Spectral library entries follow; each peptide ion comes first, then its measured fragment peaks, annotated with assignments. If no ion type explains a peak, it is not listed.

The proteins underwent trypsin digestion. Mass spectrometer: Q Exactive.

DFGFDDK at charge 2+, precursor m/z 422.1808
• 120.081|964 = Imm-F
• 129.103|273 = y1-H2O
• 130.087|177 = y1-NH3
• 147.113|242 = y1
• 177.103|236 = int. FG-CO
• 205.098|199 = int. FG
• 235.108|999 = a2
• 244.131|51 = y2-H2O
• 245.093|18 = b2-H2O
• 262.140|449 = y2
• 263.103|63 = b2
• 320.125|80 = b3
• 359.158|29 = y3-H2O
• 377.167|209 = y3
• 435.155|19 = int. GFDD
• 524.241|87 = y4
• 581.258|262 = y5
Confidence: 0.99

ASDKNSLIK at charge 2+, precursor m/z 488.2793
• 129.103|999 = y1-H2O
• 130.087|782 = y1-NH3
• 131.082|215 = a2
• 141.066|88 = b2-H2O
• 147.113|839 = y1
• 159.077|157 = b2
• 256.096|36 = b3-H2O
• 260.198|221 = y2
• 297.156|86 = int. NSL-H2O
• 315.166|218 = int. NSL
• 409.241|36 = y7++
• 444.244|43 = y8-NH3++
• 445.202|46 = int. SDKN
• 460.315|44 = y4
• 498.230|50 = b5-H2O
• 499.215|35 = b5-NH3
• 516.241|37 = b5
• 574.355|197 = y5
• 603.274|216 = b6
• 688.364|44 = a7
• 698.338|35 = b7-H2O
• 699.337|57 = b7-NH3
• 702.448|183 = y6
• 716.357|65 = b7
• 817.474|103 = y7
• 904.510|236 = y8
Confidence: 0.99

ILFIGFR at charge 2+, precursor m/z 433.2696
• 120.081|574 = Imm-F
• 158.092|151 = y1-NH3
• 175.120|277 = y1
• 177.102|150 = int. GF-CO
• 199.180|547 = a2
• 205.097|78 = int. GF
• 227.175|186 = b2
• 233.164|261 = int. LF-CO
• 261.160|155 = int. LF
• 362.182|215 = y3-NH3
• 379.207|332 = y3
• 475.267|53 = y4-NH3
• 492.293|310 = y4
• 622.332|58 = y5-NH3
• 639.363|999 = y5
• 752.441|368 = y6
Confidence: 0.99